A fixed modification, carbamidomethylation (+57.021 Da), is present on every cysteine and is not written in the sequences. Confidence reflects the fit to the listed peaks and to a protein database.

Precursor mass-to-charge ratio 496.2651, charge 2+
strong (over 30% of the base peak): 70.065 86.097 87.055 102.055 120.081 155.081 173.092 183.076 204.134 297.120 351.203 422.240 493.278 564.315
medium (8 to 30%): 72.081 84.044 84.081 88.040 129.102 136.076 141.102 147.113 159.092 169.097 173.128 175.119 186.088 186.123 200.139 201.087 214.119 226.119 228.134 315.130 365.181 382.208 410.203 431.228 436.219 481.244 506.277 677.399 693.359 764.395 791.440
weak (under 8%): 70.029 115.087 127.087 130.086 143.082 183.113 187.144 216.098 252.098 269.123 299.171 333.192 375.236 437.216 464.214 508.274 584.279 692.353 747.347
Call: EANLAAAFGK
Assignment confidence: 99%
Modified residues: none
Formula: C44H70N12O14
Monoisotopic mass: 990.5134 Da
Matched intensity: 71%
Backbone bonds with an ion: 8 of 9
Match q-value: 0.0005
Neutral mass: 990.516 Da
Order not fixed by the main ion series: E1-A2
Fragment ions:
ion	m/z
E-H2O immonium	84.04
K-NH3 immonium	84.08
L/I immonium	86.10
N immonium	87.06
a1	102.06
AA-CO internal	115.09
F immonium	120.08
y1-H2O	129.10
y1-NH3	130.09
AA internal	143.08
y1	147.11
a2	173.09
b2-H2O	183.08
AN internal	186.09
y2-H2O	186.12
NL-CO internal	200.14
b2	201.09
y2	204.13
AAA internal	214.12
NL internal	228.13
b3-H2O	297.12
ANL internal	299.17
b3	315.13
y3-H2O	333.19
y3	351.20
b4-H2O	410.20
y4	422.24
b5-H2O	481.24
y5	493.28
y6	564.32
y7	677.40
y8	791.44

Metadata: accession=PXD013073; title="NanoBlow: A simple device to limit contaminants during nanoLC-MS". The sample was prepared from Mus musculus. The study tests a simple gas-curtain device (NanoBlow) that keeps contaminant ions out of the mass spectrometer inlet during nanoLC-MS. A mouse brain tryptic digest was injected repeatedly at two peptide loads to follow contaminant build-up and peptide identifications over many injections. Experimental condition: material: brain tryptic digest; dose: 500 ng peptide injected. Protein cleavage by trypsin. MS instrument: Q Exactive | fragmentation: HCD.